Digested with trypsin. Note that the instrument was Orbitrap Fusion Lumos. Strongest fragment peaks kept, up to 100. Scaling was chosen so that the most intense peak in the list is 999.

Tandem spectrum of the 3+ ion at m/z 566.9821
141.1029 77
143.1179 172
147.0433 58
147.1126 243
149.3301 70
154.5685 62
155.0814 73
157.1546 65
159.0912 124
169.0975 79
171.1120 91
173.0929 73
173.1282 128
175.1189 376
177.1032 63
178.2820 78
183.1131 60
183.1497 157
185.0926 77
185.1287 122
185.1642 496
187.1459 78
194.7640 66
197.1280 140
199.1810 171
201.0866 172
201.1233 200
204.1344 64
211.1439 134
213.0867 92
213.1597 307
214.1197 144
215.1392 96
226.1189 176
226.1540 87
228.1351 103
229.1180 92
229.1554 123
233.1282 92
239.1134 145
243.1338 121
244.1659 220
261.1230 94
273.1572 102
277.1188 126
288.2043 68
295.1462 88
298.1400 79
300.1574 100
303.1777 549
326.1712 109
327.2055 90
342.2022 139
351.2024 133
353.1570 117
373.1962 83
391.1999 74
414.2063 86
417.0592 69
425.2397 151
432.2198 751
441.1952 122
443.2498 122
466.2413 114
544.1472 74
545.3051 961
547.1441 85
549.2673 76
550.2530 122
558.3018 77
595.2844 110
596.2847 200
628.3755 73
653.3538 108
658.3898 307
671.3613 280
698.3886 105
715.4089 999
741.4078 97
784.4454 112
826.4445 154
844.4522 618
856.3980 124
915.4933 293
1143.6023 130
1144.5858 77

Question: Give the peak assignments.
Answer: GL-CO internal (143.1179), GL internal (171.1120), AE-CO internal (173.0929), y1 (175.1189), LA internal (185.1287), a2 (185.1642), TI-CO internal (187.1459), TI-H2O internal (197.1280), AE internal (201.0866), IN(deam)-CO internal (201.1233), b2 (213.1597), TI internal (215.1392), IN(deam) internal (229.1180), LE internal (243.1338), y4^2 (273.1572), N(deam)LA internal (300.1574), y2 (303.1777), b3 (342.2022), y3-H2O (414.2063), b4-H2O (425.2397), y3 (432.2198), b4 (443.2498), y4 (545.3051), b6-H2O (653.3538), y5 (658.3898), b6 (671.3613), y6-NH3 (698.3886), y6 (715.4089), b7 (784.4454), y7-H2O (826.4445), y7 (844.4522), y8 (915.4933), y10 (1143.6023)

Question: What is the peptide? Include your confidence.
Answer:
1. VLETIN(deam)LAEGLIEQR: 0.99

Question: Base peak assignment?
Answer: It is y6 at m/z 715.4089: the last 6 residues (GLIEQR), charge 1+.